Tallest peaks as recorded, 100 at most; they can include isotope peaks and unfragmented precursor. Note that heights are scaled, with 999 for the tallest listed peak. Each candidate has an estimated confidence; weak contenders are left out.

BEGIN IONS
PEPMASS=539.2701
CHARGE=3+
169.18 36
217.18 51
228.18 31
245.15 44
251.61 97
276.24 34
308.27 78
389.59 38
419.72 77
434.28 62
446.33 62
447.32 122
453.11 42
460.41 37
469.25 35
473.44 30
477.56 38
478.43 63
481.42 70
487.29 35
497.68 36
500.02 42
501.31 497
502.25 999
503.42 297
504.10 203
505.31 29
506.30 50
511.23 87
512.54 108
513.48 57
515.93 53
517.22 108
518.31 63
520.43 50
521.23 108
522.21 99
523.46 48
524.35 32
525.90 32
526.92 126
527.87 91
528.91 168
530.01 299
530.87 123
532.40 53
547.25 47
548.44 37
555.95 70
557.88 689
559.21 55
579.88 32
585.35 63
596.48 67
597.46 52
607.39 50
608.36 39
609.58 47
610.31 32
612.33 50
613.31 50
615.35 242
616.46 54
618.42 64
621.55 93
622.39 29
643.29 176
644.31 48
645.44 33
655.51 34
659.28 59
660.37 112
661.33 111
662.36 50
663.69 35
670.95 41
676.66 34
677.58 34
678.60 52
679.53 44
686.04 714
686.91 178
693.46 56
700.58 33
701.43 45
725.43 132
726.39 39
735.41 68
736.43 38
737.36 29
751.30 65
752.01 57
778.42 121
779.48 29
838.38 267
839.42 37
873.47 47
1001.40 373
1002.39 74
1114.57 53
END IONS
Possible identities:
1) HEETLDLYLPETR | very high, 99%
Modified residues: none; Monoisotopic mass: 1614.7890 Da; Error: -0.3 ppm; Explained intensity: 44%; Cleavages seen: 6 of 12; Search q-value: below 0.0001; Precursor neutral mass: 1614.788 Da; Order taken from the database: H1-L5, P10-E11, T12-R13
Peak identities: 251.61 -> y4++, 276.24 -> y2, 419.72 -> b7++, 446.33 -> y7++, 501.31 -> b8++, 502.25 -> y4, 503.42 -> y4 M+1, 504.10 -> y8++, 557.88 -> b9++, 610.31 -> b5, 615.35 -> y5, 616.46 -> y5 M+1, 725.43 -> b6, 726.39 -> b6 M+1, 778.42 -> y6, 779.48 -> y6 M+1, 838.38 -> b7, 839.42 -> b7 M+1, 1001.40 -> b8, 1002.39 -> b8 M+1, 1114.57 -> b9

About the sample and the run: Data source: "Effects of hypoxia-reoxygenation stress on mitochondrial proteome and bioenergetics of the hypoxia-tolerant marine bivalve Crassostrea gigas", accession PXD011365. This sample is of Magallana gigas origin. Conditions of this sample: material: gill mitochondria; extract: phosphoprotein-enriched mitochondrial proteins. Proteins were digested with trypsin. The fragment scans are low resolution (about ±0.5 m/z).